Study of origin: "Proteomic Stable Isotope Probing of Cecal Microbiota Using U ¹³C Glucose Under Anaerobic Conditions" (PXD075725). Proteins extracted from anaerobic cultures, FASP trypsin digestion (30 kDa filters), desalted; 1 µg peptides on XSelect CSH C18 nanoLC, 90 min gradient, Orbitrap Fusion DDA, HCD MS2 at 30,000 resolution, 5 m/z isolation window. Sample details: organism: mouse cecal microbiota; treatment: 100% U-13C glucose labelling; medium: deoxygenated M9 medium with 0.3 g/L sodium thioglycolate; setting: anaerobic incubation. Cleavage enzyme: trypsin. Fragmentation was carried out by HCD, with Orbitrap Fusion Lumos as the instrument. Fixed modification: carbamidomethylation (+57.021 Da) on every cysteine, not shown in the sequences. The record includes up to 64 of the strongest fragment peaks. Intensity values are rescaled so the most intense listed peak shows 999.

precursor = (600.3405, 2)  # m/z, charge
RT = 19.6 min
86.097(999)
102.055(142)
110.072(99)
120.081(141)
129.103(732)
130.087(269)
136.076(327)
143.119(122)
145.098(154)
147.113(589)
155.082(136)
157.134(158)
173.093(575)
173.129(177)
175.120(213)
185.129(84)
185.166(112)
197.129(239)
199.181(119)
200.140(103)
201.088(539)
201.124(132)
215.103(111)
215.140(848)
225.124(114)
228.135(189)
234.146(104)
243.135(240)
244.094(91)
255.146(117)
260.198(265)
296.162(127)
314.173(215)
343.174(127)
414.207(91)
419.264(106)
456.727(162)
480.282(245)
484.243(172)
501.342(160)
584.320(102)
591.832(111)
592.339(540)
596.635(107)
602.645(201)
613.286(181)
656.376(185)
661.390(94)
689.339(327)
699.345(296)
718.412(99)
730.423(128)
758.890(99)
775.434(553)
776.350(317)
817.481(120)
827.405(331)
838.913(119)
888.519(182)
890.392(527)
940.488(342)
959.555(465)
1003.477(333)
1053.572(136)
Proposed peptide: RADAVADQLIK
Confidence: secure, 99%
Bond coverage: 7 of 10; Stretches of unproven order: R1-D3, V5-A6
Fragment assignments:
* 86.097 = imm(L/I)
* 129.103 = y1-H2O
* 130.087 = y1-NH3
* 147.113 = y1
* 260.198 = y2
* 343.174 = b3
* 414.207 = b4
* 501.342 = y4
* 584.320 = b6
* 591.832 = parent-NH3 2+
* 699.345 = b7
* 827.405 = b8
* 940.488 = b9
* 1053.572 = b10